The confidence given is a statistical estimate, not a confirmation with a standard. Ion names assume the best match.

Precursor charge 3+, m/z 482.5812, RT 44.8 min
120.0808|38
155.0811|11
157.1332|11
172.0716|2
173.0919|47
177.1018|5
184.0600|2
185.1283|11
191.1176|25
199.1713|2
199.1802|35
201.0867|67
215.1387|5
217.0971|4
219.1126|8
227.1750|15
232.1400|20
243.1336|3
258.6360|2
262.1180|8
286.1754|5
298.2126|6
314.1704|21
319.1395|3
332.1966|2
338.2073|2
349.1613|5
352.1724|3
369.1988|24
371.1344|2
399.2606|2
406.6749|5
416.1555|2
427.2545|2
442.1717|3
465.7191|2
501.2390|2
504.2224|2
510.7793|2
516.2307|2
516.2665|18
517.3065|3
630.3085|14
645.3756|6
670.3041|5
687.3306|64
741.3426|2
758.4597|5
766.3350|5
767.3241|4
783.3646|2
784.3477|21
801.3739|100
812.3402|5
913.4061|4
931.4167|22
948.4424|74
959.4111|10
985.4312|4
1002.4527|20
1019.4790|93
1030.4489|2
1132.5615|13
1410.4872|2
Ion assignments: 232.1400 y2 +GR | 369.1988 y3 +H | 516.2665 y4 +F | 258.6360 y4(2+) | 630.3085 y5 +N | 687.3306 y6 +G | 801.3739 y7 +N | 948.4424 y8 +F | 1019.4790 y9 +A | 1132.5615 y10 +I | 201.0867 b2 +AE | 314.1704 b3 +I | 427.2545 b4 +I | 352.1724 y3-NH3 | 670.3041 y6-NH3 | 784.3477 y7-NH3 | 931.4167 y8-NH3 | 1002.4527 y9-NH3 | 173.0919 a2 | 286.1754 a3 | 399.2606 a4 | 157.1332 int. IA-CO | 172.0716 int. NG | 185.1283 int. IA | 191.1176 int. AF-CO | 199.1802 int. II-CO | 215.1387 int. EI-CO | 219.1126 int. AF | 227.1750 int. II | 243.1336 int. EI | 262.1180 int. FN | 298.2126 int. IIA | 319.1395 int. FNG | 332.1966 int. IAF | 120.0808 imm. F
Candidates, best first: {"AEIIAFNGNFHGR": "99%"}
PTMs: none
Molecular formula: C65H96N20O18
Precursor mass error: +0.4 ppm
Protein match: Ornithine aminotransferase 2 (rocD2, P60297)
Position in protein: 132-144
Taxon: Staphylococcus aureus
Residues whose order the peaks leave open: A1-E2, G12-R13

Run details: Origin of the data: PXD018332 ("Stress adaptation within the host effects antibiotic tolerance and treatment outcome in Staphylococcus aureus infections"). Sample origin: Staphylococcus aureus. The sample: extract: insoluble protein fraction, trypsin digest. Proteins were subjected to digestion with trypsin. Mass spectrometer: Q Exactive.